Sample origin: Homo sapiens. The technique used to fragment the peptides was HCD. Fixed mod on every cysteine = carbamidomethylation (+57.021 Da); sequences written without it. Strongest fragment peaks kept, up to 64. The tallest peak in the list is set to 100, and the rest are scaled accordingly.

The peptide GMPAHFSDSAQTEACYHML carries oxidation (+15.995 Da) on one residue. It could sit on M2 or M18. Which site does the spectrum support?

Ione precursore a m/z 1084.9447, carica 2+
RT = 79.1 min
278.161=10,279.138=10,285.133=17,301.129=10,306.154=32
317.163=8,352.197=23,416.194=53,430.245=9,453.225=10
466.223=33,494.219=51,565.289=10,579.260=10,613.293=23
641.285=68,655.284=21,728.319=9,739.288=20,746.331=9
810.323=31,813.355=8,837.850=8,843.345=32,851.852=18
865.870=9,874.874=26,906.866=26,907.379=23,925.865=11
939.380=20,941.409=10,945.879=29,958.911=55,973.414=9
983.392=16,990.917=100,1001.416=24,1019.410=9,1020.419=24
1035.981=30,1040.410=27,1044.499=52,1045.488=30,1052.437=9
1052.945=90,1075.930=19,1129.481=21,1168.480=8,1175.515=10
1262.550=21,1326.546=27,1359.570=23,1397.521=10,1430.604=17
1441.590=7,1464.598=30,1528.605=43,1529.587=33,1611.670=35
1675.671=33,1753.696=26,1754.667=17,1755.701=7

M18, not M2, is consistent with y3+ at 416.194, b6+ at 641.285 and y17++ at 990.917. The modification is placed on M18, which gives GMPAHFSDSAQTEACYHM[Oxidation]L.

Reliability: very strong
Annotation: 279.138 y2+ | 416.194 y3+ | 579.260 y4+ | 739.288 y5+ | 810.323 y6+ | 939.380 y7+ | 1040.410 y8+ | 1168.480 y9+ | 1326.546 y11+ | 1441.590 y12+ | 1528.605 y13+ | 1675.671 y14+ | 906.866 y15++ | 990.917 y17++ | 494.219 b5+ | 641.285 b6+ | 728.319 b7+ | 843.345 b8+ | 1001.416 b10+ | 1129.481 b11+ | 1359.570 b13+ | 1430.604 b14+ | 1753.696 b16+ | 945.879 b17++ | 1019.410 b18++ | 352.197 y3-CH4SO+ | 746.331 y6-CH4SO+ | 1175.515 y10-CH4SO+ | 1262.550 y11-CH4SO+ | 1464.598 y13-CH4SO+ | 1611.670 y14-CH4SO+ | 874.874 y15-CH4SO++ | 958.911 y17-CH4SO++ | 983.392 b10-H2O+ | 466.223 a5+ | 613.293 a6+ | 973.414 a10+ | 1052.945 precursor-CH4SO++ | 1075.930 precursor-H2O++ | 285.133 internal HF | 301.129 internal YH | 306.154 internal PAH | 453.225 internal PAHF | 655.284 internal PAHFSD